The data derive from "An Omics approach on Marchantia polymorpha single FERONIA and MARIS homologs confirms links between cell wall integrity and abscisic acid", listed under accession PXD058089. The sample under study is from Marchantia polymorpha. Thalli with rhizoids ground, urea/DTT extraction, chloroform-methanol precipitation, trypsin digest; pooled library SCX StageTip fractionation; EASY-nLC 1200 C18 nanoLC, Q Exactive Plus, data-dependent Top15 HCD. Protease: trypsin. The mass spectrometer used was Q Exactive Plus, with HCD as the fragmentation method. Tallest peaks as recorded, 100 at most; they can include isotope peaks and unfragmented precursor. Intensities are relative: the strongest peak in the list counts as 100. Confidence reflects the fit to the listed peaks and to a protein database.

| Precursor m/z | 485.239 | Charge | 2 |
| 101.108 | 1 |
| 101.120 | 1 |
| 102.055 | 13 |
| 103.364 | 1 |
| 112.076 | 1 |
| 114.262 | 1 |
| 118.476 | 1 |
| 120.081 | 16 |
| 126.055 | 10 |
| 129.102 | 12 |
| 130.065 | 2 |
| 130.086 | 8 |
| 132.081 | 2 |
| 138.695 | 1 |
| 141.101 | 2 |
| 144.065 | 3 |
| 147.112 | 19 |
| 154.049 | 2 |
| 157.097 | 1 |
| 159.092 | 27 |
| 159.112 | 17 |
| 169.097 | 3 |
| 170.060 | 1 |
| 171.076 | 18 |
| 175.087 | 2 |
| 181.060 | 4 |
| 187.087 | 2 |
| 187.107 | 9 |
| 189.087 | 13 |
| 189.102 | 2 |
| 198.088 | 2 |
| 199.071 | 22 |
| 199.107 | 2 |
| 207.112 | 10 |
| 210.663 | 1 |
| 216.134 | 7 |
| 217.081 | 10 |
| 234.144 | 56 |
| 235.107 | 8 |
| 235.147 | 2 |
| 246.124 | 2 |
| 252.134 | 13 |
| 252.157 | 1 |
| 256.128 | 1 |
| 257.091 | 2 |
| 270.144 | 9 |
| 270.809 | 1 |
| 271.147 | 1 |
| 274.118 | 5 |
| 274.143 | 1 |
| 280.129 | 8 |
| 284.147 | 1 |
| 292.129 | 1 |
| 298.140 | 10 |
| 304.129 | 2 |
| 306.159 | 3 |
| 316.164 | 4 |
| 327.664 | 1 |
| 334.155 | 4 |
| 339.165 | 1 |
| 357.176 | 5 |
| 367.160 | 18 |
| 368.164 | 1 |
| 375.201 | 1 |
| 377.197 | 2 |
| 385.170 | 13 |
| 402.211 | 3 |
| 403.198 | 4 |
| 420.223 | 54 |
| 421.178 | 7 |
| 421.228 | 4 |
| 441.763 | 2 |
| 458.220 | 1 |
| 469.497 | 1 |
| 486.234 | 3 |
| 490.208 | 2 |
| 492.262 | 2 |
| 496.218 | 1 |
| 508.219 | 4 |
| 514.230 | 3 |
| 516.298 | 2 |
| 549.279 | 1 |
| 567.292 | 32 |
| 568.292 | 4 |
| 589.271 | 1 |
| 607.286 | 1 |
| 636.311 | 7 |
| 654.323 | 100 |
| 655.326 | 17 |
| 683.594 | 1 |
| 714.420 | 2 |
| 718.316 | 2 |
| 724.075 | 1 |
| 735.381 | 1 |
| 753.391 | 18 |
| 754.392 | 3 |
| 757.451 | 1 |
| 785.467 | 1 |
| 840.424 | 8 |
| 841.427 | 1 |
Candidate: ESVSFWSK
Estimated probability: 99%
Mods: none | Matched intensity: 77% | Cleavages seen: 7 of 7 | From protein: glutamate synthase (ferredoxin) (AXG93_3217s1470, A0A176VWF3) | Location: 895-902 | Species: Marchantia polymorpha | Precursor neutral mass: 968.463 Da | Order taken from the database: none
Annotated peaks: 147.112 [y1], 234.144 [y2], 420.223 [y3], 567.292 [y4], 284.147 [y4^2], 654.323 [y5], 327.664 [y5^2], 753.391 [y6], 377.197 [y6^2], 840.424 [y7], 217.081 [b2], 129.102 [y1-18], 130.086 [y1-17], 216.134 [y2-18], 402.211 [y3-18], 403.198 [y3-17], 549.279 [y4-18], 636.311 [y5-18], 735.381 [y6-18], 199.071 [b2-18], 298.140 [b3-18], 385.170 [b4-18], 718.316 [b6-18], 102.055 [a1], 189.087 [a2], 159.112 [internal-SV-28], 169.097 [internal-SV-18], 187.107 [internal-SV], 207.112 [internal-SF-28], 235.107 [internal-SF], 246.124 [internal-WS-28], 274.118 [internal-WS], 306.159 [internal-FW-28], 334.155 [internal-FW], 508.219 [internal-SFWS], 101.108 [Imm-K], 120.081 [Imm-F], 159.092 [Imm-W], 235.147 [y2+i], 421.228 [y3+i], 568.292 [y4+i], 655.326 [y5+i], 754.392 [y6+i], 841.427 [y7+i]